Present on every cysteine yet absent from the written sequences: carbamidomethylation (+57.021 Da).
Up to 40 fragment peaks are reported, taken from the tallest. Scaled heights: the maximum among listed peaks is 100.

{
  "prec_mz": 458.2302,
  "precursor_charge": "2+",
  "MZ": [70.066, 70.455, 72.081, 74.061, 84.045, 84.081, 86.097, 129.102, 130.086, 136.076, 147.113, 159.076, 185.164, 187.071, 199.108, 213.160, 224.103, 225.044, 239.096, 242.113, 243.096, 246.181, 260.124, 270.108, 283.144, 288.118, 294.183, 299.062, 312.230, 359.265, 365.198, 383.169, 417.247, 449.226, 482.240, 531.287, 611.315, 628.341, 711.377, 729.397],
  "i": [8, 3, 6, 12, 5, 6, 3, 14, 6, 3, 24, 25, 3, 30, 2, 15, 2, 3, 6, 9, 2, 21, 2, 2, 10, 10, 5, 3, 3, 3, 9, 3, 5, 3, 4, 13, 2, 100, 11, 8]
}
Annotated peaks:
628.341,y6
187.071,b2
159.076,a2
147.113,y1
246.181,y2
129.102,y1-H2O
531.287,y5
74.061,T immonium
711.377,y7-H2O
288.118,b3
365.198,y7++
70.066,P immonium
72.081,V immonium
84.081,K-NH3 immonium
130.086,y1-NH3
417.247,y4
383.169,internal PNGN
449.226,precursor-H2O++
260.124,a3
611.315,y6-NH3
270.108,b3-H2O
199.108,internal TP
Putative peptide: DATPNGNVK
How sure: near certain
Modifications: none | Chemical formula: C37H62N12O15 | Precursor error: +0.1 ppm | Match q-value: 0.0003 | Protein: Large ribosomal subunit protein uL14 (rplN, A5FMZ0) | Protein positions: 45-53 | Neutral mass: 914.446 Da

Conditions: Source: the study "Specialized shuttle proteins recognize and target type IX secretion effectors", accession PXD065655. Sample source (organism): Flavobacterium johnsoniae. Digestion protease: trypsin. Spectra were acquired on Q Exactive Plus. The software merged each recognised isotope cluster into one peak at charge 1.